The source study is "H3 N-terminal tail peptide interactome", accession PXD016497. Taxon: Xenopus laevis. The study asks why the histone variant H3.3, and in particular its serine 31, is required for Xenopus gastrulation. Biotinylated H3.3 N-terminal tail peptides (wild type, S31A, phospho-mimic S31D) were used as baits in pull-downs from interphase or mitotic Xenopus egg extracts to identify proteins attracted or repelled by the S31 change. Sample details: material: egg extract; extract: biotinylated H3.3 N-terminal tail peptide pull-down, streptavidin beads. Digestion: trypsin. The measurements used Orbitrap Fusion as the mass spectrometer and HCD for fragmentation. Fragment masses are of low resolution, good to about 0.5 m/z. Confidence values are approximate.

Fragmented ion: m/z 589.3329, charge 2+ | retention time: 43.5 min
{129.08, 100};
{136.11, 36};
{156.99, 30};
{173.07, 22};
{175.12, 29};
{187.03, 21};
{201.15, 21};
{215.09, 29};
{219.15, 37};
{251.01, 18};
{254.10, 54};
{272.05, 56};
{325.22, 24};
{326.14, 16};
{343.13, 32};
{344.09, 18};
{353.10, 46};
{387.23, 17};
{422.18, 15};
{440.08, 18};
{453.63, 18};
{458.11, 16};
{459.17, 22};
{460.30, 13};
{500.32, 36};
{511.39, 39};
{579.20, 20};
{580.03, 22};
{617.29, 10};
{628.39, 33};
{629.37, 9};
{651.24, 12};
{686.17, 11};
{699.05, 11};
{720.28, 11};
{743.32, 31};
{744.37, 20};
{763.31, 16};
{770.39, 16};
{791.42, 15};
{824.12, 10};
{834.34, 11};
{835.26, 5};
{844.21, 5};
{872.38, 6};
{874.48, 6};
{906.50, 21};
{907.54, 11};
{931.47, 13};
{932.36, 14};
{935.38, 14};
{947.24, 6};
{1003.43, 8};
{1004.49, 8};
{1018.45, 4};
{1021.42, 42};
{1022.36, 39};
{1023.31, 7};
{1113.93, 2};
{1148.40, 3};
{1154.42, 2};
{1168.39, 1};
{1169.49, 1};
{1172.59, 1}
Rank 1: GVDYDKLIVR
Reliability: 0.99
Modifications: none
Monoisotopic mass: 1176.6503 Da
Error: +0.8 ppm
Intensity explained: 49%
Bond coverage: 7 of 9
Measured neutral mass: 1176.651 Da
Labelled peaks:
{129.08, 100} <a2>;
{136.11, 36} <immonium Y>;
{156.99, 30} <b2>;
{173.07, 22} <?>;
{175.12, 29} <y1>;
{187.03, 21} <?>;
{201.15, 21} <?>;
{215.09, 29} <?>;
{219.15, 37} <?>;
{251.01, 18} <?>;
{254.10, 54} <b3-H2O>;
{272.05, 56} <b3>;
{325.22, 24} <?>;
{326.14, 16} <?>;
{343.13, 32} <?>;
{344.09, 18} <?>;
{353.10, 46} <?>;
{387.23, 17} <y3>;
{422.18, 15} <?>;
{440.08, 18} <?>;
{453.63, 18} <y7²⁺>;
{458.11, 16} <?>;
{459.17, 22} <?>;
{460.30, 13} <?>;
{500.32, 36} <y4>;
{511.39, 39} <y8²⁺>;
{579.20, 20} <?>;
{580.03, 22} <?>;
{617.29, 10} <?>;
{628.39, 33} <y5>;
{629.37, 9} <y5 isotope>;
{651.24, 12} <?>;
{686.17, 11} <?>;
{699.05, 11} <?>;
{720.28, 11} <?>;
{743.32, 31} <y6>;
{744.37, 20} <y6 isotope>;
{763.31, 16} <a7>;
{770.39, 16} <?>;
{791.42, 15} <b7>;
{824.12, 10} <?>;
{834.34, 11} <?>;
{835.26, 5} <?>;
{844.21, 5} <?>;
{872.38, 6} <?>;
{874.48, 6} <?>;
{906.50, 21} <y7>;
{907.54, 11} <y7 isotope>;
{931.47, 13} <?>;
{932.36, 14} <?>;
{935.38, 14} <?>;
{947.24, 6} <?>;
{1003.43, 8} <b9>;
{1004.49, 8} <?>;
{1018.45, 4} <?>;
{1021.42, 42} <y8>;
{1022.36, 39} <?>;
{1023.31, 7} <?>;
{1113.93, 2} <?>;
{1148.40, 3} <?>;
{1154.42, 2} <?>;
{1168.39, 1} <?>;
{1169.49, 1} <?>;
{1172.59, 1} <?>